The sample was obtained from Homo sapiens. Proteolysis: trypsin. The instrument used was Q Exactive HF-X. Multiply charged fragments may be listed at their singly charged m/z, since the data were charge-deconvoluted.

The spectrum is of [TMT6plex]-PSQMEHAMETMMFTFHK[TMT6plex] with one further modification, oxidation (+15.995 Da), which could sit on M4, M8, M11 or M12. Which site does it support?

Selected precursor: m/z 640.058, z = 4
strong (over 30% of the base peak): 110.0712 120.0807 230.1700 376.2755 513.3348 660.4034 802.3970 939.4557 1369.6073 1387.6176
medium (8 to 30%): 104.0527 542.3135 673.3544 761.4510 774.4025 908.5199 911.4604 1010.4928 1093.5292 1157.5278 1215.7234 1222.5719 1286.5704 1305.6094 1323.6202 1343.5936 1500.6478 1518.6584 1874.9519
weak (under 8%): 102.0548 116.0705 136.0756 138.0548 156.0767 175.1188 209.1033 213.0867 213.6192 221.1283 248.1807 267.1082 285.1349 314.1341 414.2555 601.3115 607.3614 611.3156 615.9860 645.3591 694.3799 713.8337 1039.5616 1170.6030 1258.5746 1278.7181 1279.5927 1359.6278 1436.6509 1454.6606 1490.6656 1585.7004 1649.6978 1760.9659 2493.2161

With the modification on M8 there is a fit to b(8) at 1157.5278, b(9) at 1286.5704 and b(10) at 1387.6176; with it on M11 there is not. Compatible with b(5) at 802.3970, b(6) at 939.4557 and b(7) at 1010.4928: M8. Not compatible: M4. Putting the modification on M8 matches b(8) at 1157.5278, b(9) at 1286.5704 and b(10) at 1387.6176; putting it on M12 does not. With the modification at M8, the peptide reads [TMT6plex]-PSQMEHAM[Oxidation]ETMMFTFHK[TMT6plex].

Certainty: 99%
Marked peaks: {"y(2)": 513.3348, "Imm-H": 110.0712, "y(1)": 376.2755, "Imm-F": 120.0807, "b(10)-H2O": 1369.6073, "b(6)": 939.4557, "b(5)": 802.3970, "tag ion": 230.1700, "y(3)": 660.4034, "b(10)": 1387.6176, "b(7)": 1010.4928, "b(9)": 1286.5704, "y(4)": 761.4510, "b(8)": 1157.5278, "Imm-M": 104.0527, "b(3)": 542.3135, "b(11)-H2O": 1500.6478, "b(11)": 1518.6584, "b(10)-CH4SO": 1323.6202, "b(4)": 673.3544, "a(6)": 911.4604, "y(5)": 908.5199, "b(9)-CH4SO": 1222.5719, "b(8)-CH4SO": 1093.5292, "a(5)": 774.4025, "b(11)-CH4SO": 1454.6606, "b(12)": 1649.6978, "a(10)": 1359.6278, "Imm-E": 102.0548, "y(6)": 1039.5616, "int(FH)": 285.1349, "a(9)": 1258.5746, "y(7)": 1170.6030, "b(2)": 414.2555, "a(11)": 1490.6656, "a(4)": 645.3591, "int(EH)": 267.1082, "int(HA)": 209.1033, "b(12)-CH4SO": 1585.7004}